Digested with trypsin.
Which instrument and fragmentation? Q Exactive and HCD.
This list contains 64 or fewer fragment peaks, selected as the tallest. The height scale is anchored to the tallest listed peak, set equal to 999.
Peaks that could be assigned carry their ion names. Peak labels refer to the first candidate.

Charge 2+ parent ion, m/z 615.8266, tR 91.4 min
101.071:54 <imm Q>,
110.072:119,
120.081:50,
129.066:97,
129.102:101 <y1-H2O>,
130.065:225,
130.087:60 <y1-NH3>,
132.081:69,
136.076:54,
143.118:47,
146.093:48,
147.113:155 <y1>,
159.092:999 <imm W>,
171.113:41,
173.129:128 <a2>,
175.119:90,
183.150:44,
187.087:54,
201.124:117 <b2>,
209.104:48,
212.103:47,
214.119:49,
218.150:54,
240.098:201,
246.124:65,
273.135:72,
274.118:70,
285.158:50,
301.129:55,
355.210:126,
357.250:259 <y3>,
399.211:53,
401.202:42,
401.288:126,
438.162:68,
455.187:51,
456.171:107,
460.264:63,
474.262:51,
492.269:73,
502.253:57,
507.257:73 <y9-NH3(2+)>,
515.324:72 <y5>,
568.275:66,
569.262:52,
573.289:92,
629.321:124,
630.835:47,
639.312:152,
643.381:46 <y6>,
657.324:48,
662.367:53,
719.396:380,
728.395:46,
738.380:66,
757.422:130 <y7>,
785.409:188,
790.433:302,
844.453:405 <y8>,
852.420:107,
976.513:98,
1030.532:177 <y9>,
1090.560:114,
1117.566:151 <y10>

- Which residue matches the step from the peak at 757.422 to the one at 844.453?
  Gap: 87.031 | Match: serine (S) | Residue mass: 87.032

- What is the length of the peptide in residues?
  Residue count: 11.

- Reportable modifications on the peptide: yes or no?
  Modifications to report: none.

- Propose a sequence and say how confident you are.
  LSWSNQGTPLK
Certainty: 99%
Another precursor seems to contribute: QQTDIAVNWAGGLHHAK, 3+, precursor 615.98. Ions: 218.15 -> y2; 355.21 -> y3; 492.27 -> y4; 657.32 -> b6; 719.40 -> y7; 790.43 -> y8; 976.51 -> y9; 1090.56 -> y10